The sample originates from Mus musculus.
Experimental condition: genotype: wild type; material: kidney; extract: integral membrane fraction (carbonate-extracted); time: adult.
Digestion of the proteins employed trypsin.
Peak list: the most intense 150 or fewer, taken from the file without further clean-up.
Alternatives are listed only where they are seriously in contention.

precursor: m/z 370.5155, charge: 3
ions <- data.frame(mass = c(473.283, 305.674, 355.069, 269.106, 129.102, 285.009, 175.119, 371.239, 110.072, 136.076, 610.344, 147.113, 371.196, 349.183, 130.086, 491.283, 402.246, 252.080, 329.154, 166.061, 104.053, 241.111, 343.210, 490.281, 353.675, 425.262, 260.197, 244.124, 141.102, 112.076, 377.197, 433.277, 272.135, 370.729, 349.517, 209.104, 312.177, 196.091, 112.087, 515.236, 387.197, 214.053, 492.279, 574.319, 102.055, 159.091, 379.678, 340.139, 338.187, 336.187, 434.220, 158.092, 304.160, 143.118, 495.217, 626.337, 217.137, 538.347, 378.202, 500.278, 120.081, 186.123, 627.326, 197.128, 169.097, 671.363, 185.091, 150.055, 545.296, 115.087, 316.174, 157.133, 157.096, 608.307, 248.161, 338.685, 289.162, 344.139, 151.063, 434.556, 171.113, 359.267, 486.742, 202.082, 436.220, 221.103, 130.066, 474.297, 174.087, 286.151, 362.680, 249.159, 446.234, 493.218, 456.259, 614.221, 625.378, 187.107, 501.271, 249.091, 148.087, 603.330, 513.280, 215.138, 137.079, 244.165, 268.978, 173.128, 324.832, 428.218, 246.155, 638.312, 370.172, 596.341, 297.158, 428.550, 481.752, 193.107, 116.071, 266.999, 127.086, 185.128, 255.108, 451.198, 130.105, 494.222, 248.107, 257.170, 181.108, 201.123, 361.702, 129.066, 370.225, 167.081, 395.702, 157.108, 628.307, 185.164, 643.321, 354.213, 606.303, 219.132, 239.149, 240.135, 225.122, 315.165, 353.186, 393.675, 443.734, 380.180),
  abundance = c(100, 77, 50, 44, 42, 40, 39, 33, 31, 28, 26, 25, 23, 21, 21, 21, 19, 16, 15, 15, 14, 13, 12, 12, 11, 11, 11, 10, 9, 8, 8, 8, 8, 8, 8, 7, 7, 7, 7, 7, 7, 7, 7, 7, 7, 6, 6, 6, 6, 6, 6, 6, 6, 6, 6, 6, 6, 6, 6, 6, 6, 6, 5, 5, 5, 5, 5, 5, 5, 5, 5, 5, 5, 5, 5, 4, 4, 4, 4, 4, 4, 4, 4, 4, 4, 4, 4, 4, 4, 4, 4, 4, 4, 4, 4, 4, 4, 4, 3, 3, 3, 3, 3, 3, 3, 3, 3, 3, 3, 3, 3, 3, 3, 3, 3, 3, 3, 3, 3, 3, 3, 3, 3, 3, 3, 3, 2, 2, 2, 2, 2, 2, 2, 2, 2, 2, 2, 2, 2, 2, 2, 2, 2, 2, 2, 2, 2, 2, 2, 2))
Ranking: {"M(ox)AC(cam)KEDVLK": "probable, 90%"}
Modifications: oxidation on M1 and carbamidomethylation on C3 | Bond coverage: 7 of 8 | Protein match: Golgi apparatus protein 1 (Glg1, Q61543) | Location: 753-761 | Organism: Mus musculus | Measured neutral mass: 1108.525 Da
Interpreted peaks:
129.10: y1-H2O
147.11: y1
349.18: precursor-CH4SO 3+
130.09: y1-NH3
104.05: imm. M
260.20: y2
349.52: precursor-CH4SO 3+ isotope
102.06: imm. E
359.27: y3
474.30: y4
446.23: y7 2+
603.33: y5
481.75: y8 2+
130.11: y1-H2O isotope